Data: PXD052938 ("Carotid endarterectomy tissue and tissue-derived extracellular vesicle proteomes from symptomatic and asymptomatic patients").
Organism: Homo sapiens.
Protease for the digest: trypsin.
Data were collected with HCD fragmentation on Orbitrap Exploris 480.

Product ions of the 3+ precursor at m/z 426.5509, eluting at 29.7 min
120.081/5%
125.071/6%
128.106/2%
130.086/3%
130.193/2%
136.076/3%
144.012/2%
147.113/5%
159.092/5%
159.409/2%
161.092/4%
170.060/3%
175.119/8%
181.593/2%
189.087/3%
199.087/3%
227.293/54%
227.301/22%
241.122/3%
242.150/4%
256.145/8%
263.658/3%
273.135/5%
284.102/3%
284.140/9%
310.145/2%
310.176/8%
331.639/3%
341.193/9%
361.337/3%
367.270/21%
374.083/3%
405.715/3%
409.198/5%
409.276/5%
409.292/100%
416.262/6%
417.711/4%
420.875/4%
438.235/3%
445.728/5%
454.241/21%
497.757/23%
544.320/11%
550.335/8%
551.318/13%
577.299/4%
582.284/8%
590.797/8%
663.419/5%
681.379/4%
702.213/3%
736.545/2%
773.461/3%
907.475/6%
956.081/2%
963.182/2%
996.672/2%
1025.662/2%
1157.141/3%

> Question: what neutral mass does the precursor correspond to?
Taking the proton mass 1.00728 off the m/z and then multiplying by 3 gives 1276.631 Da.

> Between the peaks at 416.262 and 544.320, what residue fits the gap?
The peaks are 128.058 apart, matching glutamine (Q) with residue mass 128.059.

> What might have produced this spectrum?
PWSPEHQLQR (confidence 99%)

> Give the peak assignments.
175.119 y1 | 416.262 y3 | 544.320 y4 | 681.379 y5 | 341.193 y5++ | 405.715 y6++ | 907.475 y7 | 454.241 y7++ | 497.757 y8++ | 590.797 y9++ | 284.140 b2 | 445.728 y7-NH3++ | 582.284 y9-NH3++ | 256.145 a2 | 420.875 prec-NH3+++ | 159.092 imm(W)

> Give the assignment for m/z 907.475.
What appears at m/z 907.475 is y7, namely the last 7 residues (PEHQLQR), charge 1+.

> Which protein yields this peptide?
Amine oxidase [copper-containing] 3 (AOC3, Q16853), residues 552 to 561.

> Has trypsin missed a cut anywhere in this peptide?
None present.

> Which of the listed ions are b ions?
b2.